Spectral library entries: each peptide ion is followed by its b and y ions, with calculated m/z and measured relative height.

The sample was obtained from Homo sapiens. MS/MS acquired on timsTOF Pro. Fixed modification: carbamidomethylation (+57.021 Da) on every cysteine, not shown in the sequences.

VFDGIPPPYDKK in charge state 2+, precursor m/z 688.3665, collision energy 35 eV
1129.589,65(y10) 844.456,90(y7) 747.404,29(y6) 650.351,35(y5)
532.277,71(b5) 419.193,57(b4) 362.171,55(b3) 275.208,88(y2)
247.144,100(b2)

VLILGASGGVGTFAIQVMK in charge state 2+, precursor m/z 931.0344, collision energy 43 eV
1422.741,74(y15) 1294.682,100(y13) 1243.704,54(b14) 1207.650,31(y12)
1150.629,76(y11) 1093.607,57(y10) 994.539,62(y9) 867.530,96(b10)
836.470,48(y7) 711.440,98(b8) 689.401,61(y6) 567.386,75(b6)
496.349,61(b5) 439.328,87(b4)

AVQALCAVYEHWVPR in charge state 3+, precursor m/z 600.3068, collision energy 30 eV
1429.704,8(y11) 1316.620,26(y10) 1156.590,28(y9) 1085.553,21(y8)
986.484,88(y7) 864.438,36(y14++) 823.421,69(y6) 814.904,60(y13++)
764.374,37(b13++) 750.874,66(y12++) 715.356,33(y11++) 694.378,91(y5)
658.814,54(y10++) 643.323,31(b6) 578.799,37(y9++) 557.319,100(y4)
543.280,42(y8++) 493.746,47(y7++) 483.293,44(b5) 371.240,42(y3)
370.208,58(b4) 347.693,8(y5++) 299.171,24(b3) 272.172,37(y2)